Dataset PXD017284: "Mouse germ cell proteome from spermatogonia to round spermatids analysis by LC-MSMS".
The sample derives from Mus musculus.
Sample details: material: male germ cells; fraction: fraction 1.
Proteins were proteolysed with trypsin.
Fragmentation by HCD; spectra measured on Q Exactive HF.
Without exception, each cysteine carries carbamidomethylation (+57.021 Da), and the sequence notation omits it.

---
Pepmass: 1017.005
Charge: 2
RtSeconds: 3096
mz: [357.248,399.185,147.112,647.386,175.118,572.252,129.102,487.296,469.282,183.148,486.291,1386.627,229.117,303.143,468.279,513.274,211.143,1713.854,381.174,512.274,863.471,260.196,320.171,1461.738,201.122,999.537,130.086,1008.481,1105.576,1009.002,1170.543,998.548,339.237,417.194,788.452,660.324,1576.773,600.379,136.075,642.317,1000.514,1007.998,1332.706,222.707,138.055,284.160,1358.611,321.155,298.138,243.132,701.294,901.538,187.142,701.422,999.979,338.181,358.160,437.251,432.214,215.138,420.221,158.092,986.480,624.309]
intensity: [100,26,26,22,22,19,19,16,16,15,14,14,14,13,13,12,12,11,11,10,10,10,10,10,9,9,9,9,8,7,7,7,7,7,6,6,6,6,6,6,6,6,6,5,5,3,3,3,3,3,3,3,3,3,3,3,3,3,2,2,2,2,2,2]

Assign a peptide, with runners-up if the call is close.
1. YRHDENILESEPIVYR [secure]

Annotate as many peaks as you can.
immonium Y at 136.075, y1-NH3+ at 158.092, y1+ at 175.118, b2-NH3+ at 303.143, b2+ at 320.171, y2-NH3+ at 321.155, y2+ at 338.181, y3-NH3+ at 420.221, y3+ at 437.251, b4+ at 572.252, y5+ at 647.386, b5+ at 701.294, y7+ at 863.471, precursor-H2O++ at 1007.998, precursor-NH3++ at 1008.481, y9+ at 1105.576, b9+ at 1170.543, y11+ at 1332.706, b11+ at 1386.627, y12+ at 1461.738, y13+ at 1576.773, y14+ at 1713.854

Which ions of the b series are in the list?
b2, b4, b5, b9 and b11.

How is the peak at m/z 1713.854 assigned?
Identity of m/z 1713.854: y14+ - the last 14 residues (HDENILESEPIVYR), charge 1+.

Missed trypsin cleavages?
n = 1; after R2.

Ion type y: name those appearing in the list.
y1, y2, y3, y5, y7, y9, y11, y12, y13 and y14.